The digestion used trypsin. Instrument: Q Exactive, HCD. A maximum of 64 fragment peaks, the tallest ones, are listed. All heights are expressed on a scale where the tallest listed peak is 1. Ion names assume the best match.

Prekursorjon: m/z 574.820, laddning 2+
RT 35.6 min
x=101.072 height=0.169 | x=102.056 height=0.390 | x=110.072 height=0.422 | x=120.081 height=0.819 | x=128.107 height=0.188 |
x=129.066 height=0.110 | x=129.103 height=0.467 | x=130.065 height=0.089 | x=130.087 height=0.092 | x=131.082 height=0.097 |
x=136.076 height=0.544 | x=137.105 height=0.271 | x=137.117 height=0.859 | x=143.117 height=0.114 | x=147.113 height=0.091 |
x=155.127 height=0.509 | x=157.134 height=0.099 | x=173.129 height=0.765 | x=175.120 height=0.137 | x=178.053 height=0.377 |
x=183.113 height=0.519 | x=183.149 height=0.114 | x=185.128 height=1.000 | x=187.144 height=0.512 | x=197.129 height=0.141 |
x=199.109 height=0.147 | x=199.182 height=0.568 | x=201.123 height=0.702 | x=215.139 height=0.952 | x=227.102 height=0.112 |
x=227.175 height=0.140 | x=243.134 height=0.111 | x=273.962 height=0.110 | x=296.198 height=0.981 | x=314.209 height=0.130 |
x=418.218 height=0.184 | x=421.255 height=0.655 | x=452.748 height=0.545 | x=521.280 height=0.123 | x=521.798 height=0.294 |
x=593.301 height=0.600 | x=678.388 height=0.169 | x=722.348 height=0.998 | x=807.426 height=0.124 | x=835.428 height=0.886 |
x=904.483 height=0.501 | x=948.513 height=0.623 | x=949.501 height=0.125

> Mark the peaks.
185.13 is y(1); 421.26 is y(3); 593.30 is y(5); 722.35 is y(6); 835.43 is y(7); 418.22 is y(7)++; 948.51 is y(8); 201.12 is b(2); 314.21 is b(3); 183.11 is b(2)-H2O; 296.20 is b(3)-H2O; 173.13 is a(2); 187.14 is int TL-CO; 197.13 is int TL-H2O; 199.18 is int LL-CO; 215.14 is int TL; 227.18 is int LL; 243.13 is int LE; 102.06 is Imm-E; 110.07 is Imm-H

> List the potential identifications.
VTLLEGDHVR[Label:13C(6)15N(4)] (99%)

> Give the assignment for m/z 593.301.
m/z: 593.301 | Ion: y(5) | Description: the last 5 residues (GDHVR), charge 1+

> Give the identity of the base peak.
What appears at m/z 185.128 is y(1), namely the last residue (R), charge 1+.